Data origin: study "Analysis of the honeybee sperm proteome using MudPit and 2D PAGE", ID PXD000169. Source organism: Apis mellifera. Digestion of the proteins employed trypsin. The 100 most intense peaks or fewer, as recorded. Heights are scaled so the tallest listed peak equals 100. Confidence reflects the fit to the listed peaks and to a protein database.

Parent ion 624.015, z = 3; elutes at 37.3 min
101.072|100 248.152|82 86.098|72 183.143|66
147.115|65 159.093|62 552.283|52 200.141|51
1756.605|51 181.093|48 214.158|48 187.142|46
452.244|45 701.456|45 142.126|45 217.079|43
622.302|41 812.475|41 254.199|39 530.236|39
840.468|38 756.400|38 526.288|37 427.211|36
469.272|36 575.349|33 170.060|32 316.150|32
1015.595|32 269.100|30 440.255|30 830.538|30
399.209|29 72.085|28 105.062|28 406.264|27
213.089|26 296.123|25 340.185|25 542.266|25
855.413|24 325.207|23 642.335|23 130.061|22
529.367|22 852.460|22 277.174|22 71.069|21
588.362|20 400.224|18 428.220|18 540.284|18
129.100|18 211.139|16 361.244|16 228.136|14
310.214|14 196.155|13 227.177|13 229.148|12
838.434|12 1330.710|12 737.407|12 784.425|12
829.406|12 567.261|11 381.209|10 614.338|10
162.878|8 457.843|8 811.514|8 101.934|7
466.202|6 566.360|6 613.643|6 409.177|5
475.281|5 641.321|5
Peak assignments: 86.098: imm L/I | 101.072: imm Q | 129.100: y1-H2O | 147.115: y1 | 159.093: imm W | 187.142: a2 | 229.148: y4-H2O++ | 248.152: y2 | 316.150: int TDV | 361.244: y3 | 406.264: y7-H2O++ | 427.211: b4 | 428.220: int WQI | 469.272: int QIIN | 475.281: y4 | 540.284: b5 | 588.362: y5 | 641.321: b6 | 701.456: y6 | 756.400: b7 | 811.514: y7-H2O | 812.475: y7-NH3 | 855.413: b8 | 1015.595: y8 | 1330.710: y11
Candidate peptides:
1. ITDPLTDVWQIINITK, probability 0.99
PTMs: none
Share of listed intensity explained: 39%
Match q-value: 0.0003
Species: Apis mellifera